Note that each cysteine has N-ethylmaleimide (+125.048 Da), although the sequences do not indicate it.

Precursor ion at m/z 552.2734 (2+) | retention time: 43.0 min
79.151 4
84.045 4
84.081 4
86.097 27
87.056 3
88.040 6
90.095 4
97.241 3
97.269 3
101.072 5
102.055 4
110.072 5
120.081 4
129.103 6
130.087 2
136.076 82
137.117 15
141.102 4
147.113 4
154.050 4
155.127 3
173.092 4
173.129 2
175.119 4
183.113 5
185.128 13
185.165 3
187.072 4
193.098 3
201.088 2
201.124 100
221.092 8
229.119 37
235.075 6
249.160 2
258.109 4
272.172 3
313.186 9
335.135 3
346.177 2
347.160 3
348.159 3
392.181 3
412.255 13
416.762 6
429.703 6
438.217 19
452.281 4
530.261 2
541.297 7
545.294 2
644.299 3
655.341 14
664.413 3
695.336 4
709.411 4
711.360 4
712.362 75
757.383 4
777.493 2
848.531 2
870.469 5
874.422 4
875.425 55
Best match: DLYGNEVQR[+10.0083] [0.99]
Modified residues: a heavy SILAC label on R9
Elemental formula: C40[13C]6H72N10[15N]4O17
Calculated mass: 1102.5283 Da
Error: +3.6 ppm
Intensity explained: 76%
Source protein: Nuclear protein localization protein 4 homolog (Npl4, Q9VBP9)
Position in protein: 464-472
Observed mass: 1102.532 Da
Residues whose order the peaks leave open: D1-L2
Fragment annotation:
imm. E-H2O: 84.045
imm. L/I: 86.097
imm. N: 87.056
a1: 88.040
imm. Q: 101.072
imm. E: 102.055
imm. Y: 136.076
y1: 185.128
int. YG-CO: 193.098
a2: 201.124
int. YG: 221.092
b2: 229.119
y2: 313.186
int. YGN: 335.135
b3: 392.181
y3: 412.255
y7-NH3++: 429.703
y7++: 438.217
y4: 541.297
y5: 655.341
y6-NH3: 695.336
y6: 712.362
y7: 875.425

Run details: The sample is from Drosophila melanogaster. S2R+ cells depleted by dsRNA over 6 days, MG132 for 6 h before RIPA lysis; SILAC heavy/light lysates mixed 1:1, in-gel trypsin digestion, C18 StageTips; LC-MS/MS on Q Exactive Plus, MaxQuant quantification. Sample conditions: strain: S2R+; material: cells; silac mix: Hakai knockdown (heavy) vs lacZ control knockdown (light), forward. Proteins were proteolysed with trypsin. MS2 spectra: HCD, acquired on Q Exactive Plus.